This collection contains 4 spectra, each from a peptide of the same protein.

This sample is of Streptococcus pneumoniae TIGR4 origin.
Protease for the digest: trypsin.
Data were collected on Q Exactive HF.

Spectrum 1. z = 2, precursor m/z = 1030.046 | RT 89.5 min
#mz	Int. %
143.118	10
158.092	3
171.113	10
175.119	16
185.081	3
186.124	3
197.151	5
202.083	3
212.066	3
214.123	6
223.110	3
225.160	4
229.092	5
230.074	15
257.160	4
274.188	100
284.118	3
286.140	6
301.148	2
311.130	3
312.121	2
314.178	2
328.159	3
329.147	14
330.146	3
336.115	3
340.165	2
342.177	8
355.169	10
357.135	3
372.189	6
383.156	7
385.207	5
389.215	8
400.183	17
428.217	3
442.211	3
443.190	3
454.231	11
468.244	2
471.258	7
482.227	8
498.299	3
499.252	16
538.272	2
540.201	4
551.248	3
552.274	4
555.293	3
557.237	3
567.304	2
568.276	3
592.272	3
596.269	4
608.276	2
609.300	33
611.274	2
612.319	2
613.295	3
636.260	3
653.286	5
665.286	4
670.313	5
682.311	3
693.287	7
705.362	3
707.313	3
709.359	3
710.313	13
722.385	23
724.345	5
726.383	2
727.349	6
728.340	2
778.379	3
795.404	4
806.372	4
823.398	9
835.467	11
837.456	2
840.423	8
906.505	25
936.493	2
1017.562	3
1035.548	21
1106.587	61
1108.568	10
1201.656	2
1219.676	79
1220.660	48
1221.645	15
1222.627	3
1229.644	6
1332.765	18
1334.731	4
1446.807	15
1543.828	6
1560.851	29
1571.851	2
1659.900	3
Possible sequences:
1) AVDNVNNIIAEAIIGYDVR, probability 99%
Identified fragments: 274.19 is y(2); 1219.68 is y(11); 1106.59 is y(10); 609.30 is y(5); 1560.85 is y(14); 906.51 is y(8); 722.39 is y(6); 1035.55 is y(9); 1332.77 is y(12); 400.18 is b(4); 499.25 is b(5); 175.12 is y(1); 1446.81 is y(13); 329.15 is internal-VDN; 710.31 is b(7)-NH3; 835.47 is y(7); 143.12 is a(2); 171.11 is b(2); 823.40 is b(8)-NH3; 389.22 is y(3); 342.18 is internal-NNI; 840.42 is b(8); 482.23 is b(5)-NH3; 383.16 is b(4)-NH3; 471.26 is a(5); 286.14 is b(3); 372.19 is y(3)-NH3; 229.09 is internal-NN; 385.21 is internal-IAEA; 552.27 is y(4); 596.27 is b(6)-NH3; 257.16 is y(2)-NH3; 613.30 is b(6); 1659.90 is y(15); 158.09 is y(1)-NH3; 443.19 is internal-DNVN; 592.27 is y(5)-NH3; 428.22 is internal-VDNV; 705.36 is y(6)-NH3; 1201.66 is y(11)-H2O

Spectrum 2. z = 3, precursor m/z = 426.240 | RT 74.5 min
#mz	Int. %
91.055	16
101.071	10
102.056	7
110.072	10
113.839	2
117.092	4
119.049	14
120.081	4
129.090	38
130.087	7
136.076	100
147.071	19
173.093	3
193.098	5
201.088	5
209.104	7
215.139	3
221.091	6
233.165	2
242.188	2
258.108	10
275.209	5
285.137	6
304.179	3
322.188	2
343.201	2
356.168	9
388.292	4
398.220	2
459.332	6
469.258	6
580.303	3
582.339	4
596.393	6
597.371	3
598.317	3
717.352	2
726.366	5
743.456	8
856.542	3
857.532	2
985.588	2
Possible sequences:
1) YGAEIFHALKK, probability 99%
Identified fragments: 136.08 is immonium Y; 258.11 is internal-GAE; 110.07 is immonium H; 743.46 is y(6); 209.10 is internal-HA; 102.06 is immonium E; 130.09 is y(1)-NH3; 459.33 is y(4); 285.14 is internal-FH; 596.39 is y(5); 221.09 is b(2); 469.26 is internal-IFHA; 275.21 is y(2); 201.09 is internal-AE; 193.10 is a(2); 120.08 is immonium F; 388.29 is y(3); 173.09 is internal-AE-CO; 856.54 is y(7); 322.19 is internal-HAL; 398.22 is internal-IFH; 242.19 is internal-LK; 985.59 is y(8)

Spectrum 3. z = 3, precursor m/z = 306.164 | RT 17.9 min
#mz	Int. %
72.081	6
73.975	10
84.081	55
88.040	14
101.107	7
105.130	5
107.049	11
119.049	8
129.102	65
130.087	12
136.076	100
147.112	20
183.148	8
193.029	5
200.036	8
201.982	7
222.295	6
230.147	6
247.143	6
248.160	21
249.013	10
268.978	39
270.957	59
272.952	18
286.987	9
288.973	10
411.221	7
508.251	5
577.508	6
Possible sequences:
1) KVYDYTK, probability 90%
Identified fragments: 136.08 is immonium Y; 129.10 is y(1)-H2O; 84.08 is immonium K-NH3; 248.16 is y(2); 147.11 is y(1); 88.04 is immonium D; 130.09 is y(1)-NH3; 411.22 is y(3); 101.11 is a(1); 72.08 is immonium V; 230.15 is y(2)-H2O

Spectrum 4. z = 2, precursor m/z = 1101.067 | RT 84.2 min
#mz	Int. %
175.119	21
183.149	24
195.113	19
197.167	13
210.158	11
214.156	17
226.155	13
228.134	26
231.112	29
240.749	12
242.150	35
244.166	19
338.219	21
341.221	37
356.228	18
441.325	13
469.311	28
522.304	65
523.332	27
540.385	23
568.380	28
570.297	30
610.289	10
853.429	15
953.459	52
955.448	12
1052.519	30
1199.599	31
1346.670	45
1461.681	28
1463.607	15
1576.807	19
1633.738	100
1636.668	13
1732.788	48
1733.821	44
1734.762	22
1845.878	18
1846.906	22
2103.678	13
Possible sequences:
1) KVQLVGDDFFVTNTDYLAR, probability 99%
Identified fragments: 1633.74 is y(14); 522.30 is y(4); 953.46 is y(8); 1732.79 is y(15); 1346.67 is y(11); 242.15 is internal-QL; 1199.60 is y(10); 1052.52 is y(9); 1461.68 is y(12); 469.31 is b(4); 568.38 is b(5); 228.13 is internal-VQ; 540.39 is a(5); 175.12 is y(1); 338.22 is b(3)-H2O; 1845.88 is y(16); 356.23 is b(3); 210.16 is b(2)-H2O

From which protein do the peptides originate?
Enolase (eno, Q97QS2).

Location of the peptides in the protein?
AVDNVNNIIAEAIIGYDVR (67-85), YGAEIFHALKK (181-191), KVYDYTK (254-260), KVQLVGDDFFVTNTDYLAR (312-330).

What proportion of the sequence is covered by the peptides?
56/434 residues (13%).